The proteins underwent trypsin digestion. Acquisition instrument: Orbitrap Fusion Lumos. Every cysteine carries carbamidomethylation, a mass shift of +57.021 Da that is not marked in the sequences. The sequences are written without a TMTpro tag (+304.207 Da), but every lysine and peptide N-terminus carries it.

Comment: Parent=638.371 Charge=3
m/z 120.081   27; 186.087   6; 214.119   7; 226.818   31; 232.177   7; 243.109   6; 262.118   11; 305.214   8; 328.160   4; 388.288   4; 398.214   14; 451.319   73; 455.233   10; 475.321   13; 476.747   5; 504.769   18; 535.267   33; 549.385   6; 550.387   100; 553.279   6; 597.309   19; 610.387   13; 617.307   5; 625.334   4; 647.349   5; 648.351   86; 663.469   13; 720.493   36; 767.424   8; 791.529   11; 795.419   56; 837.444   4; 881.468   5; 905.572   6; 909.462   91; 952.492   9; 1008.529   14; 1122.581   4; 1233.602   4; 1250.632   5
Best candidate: S(fo)DLFNVNAGIVK
Estimated probability: 0.90
Modified residues: formylation on S1
Chemical formula: C74[13C]14H143N17[15N]4O25
Calculated monoisotopic mass: 1912.0915 Da
Intensity explained: 78%
Precursor neutral mass: 1912.091 Da
Order taken from the database: S1-D2
Peaks accounted for:
imm. F: 120.08
internal NA: 186.09
internal NV: 214.12
internal NAG: 243.11
internal FN: 262.12
whole tag: 305.21
internal NVN: 328.16
y1: 451.32
b2: 535.27
y2: 550.39
b3: 648.35
y3: 663.47
y4: 720.49
a4: 767.42
y5: 791.53
b4: 795.42
a5: 881.47
y6: 905.57
b5: 909.46
b6: 1008.53
b7: 1122.58
b9-17: 1233.60
b9: 1250.63